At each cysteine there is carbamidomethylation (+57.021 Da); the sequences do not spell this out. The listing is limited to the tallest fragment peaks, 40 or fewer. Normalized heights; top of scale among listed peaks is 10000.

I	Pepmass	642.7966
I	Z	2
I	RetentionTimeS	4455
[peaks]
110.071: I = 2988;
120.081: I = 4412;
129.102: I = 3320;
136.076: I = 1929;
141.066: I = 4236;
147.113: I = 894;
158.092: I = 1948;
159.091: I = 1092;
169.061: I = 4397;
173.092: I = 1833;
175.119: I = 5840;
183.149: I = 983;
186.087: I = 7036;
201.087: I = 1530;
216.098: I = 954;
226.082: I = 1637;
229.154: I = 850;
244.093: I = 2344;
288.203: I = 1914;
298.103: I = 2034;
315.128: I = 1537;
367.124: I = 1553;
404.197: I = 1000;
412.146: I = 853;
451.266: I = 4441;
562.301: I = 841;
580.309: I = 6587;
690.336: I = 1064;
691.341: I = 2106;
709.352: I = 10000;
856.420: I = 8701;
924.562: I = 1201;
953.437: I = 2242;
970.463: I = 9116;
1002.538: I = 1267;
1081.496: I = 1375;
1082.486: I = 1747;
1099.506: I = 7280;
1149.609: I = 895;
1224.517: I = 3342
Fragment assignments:
| m/z | ion |
|---|---|
| 120.081 | F immonium |
| 136.076 | Y immonium |
| 158.092 | y1-NH3 |
| 175.119 | y1 |
| 216.098 | internal-QD-CO |
| 244.093 | internal-QD |
| 288.203 | y2 |
| 298.103 | b3-NH3 |
| 315.128 | b3 |
| 451.266 | y3 |
| 562.301 | y4-H2O |
| 580.309 | y4 |
| 691.341 | y5-H2O |
| 709.352 | y5 |
| 953.437 | y7-NH3 |
| 970.463 | y7 |
Possible sequences:
1. AQDFNEEYLR [more likely than not]
2. AQDNFEEYLR [less likely]
3. ADQFNEEYLR [less likely]
Neutral mass: 1283.579 Da

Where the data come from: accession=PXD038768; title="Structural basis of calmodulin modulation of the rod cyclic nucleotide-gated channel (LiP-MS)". Taxonomy: Bos taurus. Experimental condition: material: rod outer segment membranes. Protein digestion was performed with trypsin. For these measurements the instrument was Orbitrap Exploris 480 and fragmentation was done by HCD.